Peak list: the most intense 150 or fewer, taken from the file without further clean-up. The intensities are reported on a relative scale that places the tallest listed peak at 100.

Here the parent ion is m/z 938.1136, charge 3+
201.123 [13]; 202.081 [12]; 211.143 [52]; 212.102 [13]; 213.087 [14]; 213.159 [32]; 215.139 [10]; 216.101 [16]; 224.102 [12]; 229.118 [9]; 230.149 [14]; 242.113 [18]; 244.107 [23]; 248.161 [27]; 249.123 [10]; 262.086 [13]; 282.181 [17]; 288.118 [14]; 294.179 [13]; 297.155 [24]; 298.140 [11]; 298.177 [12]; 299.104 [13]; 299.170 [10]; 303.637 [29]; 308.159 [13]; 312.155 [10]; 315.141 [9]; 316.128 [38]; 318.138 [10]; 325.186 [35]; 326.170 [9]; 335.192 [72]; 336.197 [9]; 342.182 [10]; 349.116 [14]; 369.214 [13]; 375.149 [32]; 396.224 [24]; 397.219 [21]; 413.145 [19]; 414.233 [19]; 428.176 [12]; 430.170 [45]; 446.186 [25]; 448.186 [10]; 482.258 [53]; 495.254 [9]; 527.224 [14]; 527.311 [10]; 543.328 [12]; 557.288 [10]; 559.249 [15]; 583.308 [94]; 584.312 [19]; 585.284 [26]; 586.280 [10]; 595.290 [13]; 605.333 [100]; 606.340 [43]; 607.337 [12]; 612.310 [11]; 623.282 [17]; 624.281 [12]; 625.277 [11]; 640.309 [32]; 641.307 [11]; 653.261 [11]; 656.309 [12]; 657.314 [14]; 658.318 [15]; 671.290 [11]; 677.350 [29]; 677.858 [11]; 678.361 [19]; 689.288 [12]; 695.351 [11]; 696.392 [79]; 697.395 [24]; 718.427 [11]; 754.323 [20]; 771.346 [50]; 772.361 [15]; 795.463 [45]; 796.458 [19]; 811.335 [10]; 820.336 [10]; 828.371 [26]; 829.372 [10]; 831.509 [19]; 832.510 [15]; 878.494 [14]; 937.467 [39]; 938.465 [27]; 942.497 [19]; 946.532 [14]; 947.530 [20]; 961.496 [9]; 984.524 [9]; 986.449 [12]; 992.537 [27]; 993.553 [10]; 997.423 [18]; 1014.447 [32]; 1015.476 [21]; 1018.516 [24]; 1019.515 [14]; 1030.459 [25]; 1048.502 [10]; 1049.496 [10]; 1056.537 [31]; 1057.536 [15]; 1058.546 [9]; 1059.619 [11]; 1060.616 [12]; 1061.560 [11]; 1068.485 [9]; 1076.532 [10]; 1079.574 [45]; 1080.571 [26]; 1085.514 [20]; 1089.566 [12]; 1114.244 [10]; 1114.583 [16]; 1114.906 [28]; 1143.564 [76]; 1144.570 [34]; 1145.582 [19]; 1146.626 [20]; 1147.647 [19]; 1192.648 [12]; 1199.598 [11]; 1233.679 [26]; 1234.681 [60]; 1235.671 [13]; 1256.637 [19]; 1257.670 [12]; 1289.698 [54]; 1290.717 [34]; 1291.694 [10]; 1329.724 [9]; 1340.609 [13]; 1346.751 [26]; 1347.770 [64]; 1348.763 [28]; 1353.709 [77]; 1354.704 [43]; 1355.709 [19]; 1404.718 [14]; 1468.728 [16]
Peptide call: WENPLMGWASTADPLSNM(+15.99)VLTFSTK 99%
PTMs: oxidation on M18
Molecular formula: C126H190N30O39S2
Theoretical neutral mass: 2811.3248 Da
Precursor error: -2.1 ppm
Precursor neutral mass: 2811.319 Da
Order taken from the database: W1-E2, A9-A12, T24-K25
Peak assignments: y2-H2O = 230.149, y2 = 248.161, internal TAD = 288.118, internal PLS = 298.177, b2 = 316.128, internal NPL = 325.186, internal DPL = 326.170, y3 = 335.192, y3 13C = 336.197, internal PLM = 342.182, internal SNM(+15.99) = 349.116, internal MGW = 375.149, b3-NH3 = 413.145, b3 = 430.170, internal MGWA = 446.186, internal SNM(+15.99)V = 448.186, y4 = 482.258, b4 = 527.224, internal PLSNM(+15.99) = 559.249, y5 = 583.308, y5 13C = 584.312, internal PLMGW = 585.284, a5 = 612.310, b5-NH3 = 623.282, b5-NH3 13C = 624.281, b5 = 640.309, b5 13C = 641.307, internal PLSNM(+15.99)V = 658.318, y12^2 = 677.350, y12^2 13C = 677.858, y6 = 696.392, y6 13C = 697.395, b6-NH3 = 754.323, b6 = 771.346, y7 = 795.463, b7-NH3 = 811.335, b7 = 828.371, b7 13C = 829.372, y8-CH4SO = 878.494, y8 = 942.497, a8 = 986.449, y9-CH4SO = 992.537, b8-NH3 = 997.423, b8 = 1014.447, y9 = 1056.537, y9 13C = 1057.536, y9 13C2 = 1058.546, y10-CH4SO = 1079.574, y10-CH4SO 13C = 1080.571, y10 = 1143.564, y10 13C = 1144.570, y10 13C2 = 1145.582, y11-CH4SO = 1192.648, y11 = 1256.637, y12 = 1353.709, y12 13C = 1354.704, y12 13C2 = 1355.709, y13 = 1468.728

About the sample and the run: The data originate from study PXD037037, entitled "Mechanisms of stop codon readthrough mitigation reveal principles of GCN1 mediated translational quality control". The study's record names Caenorhabditis elegans and Homo sapiens. enzyme=trypsin. Tandem mass spectra were obtained on Q Exactive HF by means of HCD fragmentation.